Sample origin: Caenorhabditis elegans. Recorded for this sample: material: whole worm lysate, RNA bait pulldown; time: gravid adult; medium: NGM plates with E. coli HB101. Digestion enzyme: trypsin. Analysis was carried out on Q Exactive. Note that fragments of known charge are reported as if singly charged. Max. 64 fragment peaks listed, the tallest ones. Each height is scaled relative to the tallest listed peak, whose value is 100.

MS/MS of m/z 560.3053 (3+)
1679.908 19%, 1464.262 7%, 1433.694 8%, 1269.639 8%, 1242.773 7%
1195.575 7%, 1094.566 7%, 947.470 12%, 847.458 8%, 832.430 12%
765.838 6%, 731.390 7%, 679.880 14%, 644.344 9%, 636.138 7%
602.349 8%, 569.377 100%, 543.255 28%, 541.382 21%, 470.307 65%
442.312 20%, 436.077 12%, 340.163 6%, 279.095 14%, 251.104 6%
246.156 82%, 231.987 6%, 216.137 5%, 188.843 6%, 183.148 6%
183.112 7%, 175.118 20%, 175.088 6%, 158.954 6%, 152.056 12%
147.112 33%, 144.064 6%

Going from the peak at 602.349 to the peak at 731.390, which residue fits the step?
The residue mass of glutamate (E) is 129.043, which matches the gap of 129.041.

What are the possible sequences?
  RLSIVYDTEDNLIK | 99%

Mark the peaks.
y1 (147.112), y5 (602.349), y6 (731.390), y7 (832.430), y8 (947.470), b4 (470.307), b5 (569.377), b7 (847.458), a4 (442.312), a5 (541.382)